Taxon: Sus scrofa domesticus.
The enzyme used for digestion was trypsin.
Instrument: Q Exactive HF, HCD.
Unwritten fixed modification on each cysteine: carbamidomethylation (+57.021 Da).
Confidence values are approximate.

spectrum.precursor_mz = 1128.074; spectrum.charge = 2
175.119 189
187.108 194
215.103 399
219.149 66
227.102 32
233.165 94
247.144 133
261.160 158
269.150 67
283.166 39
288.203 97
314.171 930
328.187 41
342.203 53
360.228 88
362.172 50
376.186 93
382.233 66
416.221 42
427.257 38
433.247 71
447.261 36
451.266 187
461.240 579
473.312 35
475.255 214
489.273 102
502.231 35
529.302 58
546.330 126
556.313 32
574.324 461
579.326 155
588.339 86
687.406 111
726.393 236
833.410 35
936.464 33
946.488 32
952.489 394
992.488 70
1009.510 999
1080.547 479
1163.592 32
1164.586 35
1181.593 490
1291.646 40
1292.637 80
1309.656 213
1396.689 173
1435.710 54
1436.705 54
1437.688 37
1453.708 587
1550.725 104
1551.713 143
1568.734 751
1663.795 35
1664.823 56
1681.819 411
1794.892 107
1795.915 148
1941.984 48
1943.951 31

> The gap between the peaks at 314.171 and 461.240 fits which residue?
The step is 147.069; phenylalanine (F) has residue mass 147.068 and matches it.

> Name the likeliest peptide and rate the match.
DVVFLIDGSQTAGPEFQYIR (0.99)

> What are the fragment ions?
175.119 = y1, 288.203 = y2, 451.266 = y3, 579.326 = y4, 726.393 = y5, 952.489 = y7, 1009.510 = y8, 1080.547 = y9, 1181.593 = y10, 1309.656 = y11, 1396.689 = y12, 1453.708 = y13, 1568.734 = y14, 1681.819 = y15, 1794.892 = y16, 1941.984 = y17, 215.103 = b2, 314.171 = b3, 461.240 = b4, 574.324 = b5, 687.406 = b6, 946.488 = b9, 992.488 = y8-17, 1163.592 = y10-18, 1291.646 = y11-18, 1292.637 = y11-17, 1435.710 = y13-18, 1550.725 = y14-18, 1551.713 = y14-17, 1663.795 = y15-18, 556.313 = b5-18, 187.108 = a2, 433.247 = a4, 546.330 = a5, 219.149 = internal VF-28, 227.102 = internal PE, 233.165 = internal FL-28, 247.144 = internal VF, 261.160 = internal FL, 342.203 = internal LID, 360.228 = internal VFL, 473.312 = internal VFLI, 489.273 = internal FLID, 502.231 = internal PEFQ, 1164.586 = y10-18 iso1, 1436.705 = y13-18 iso1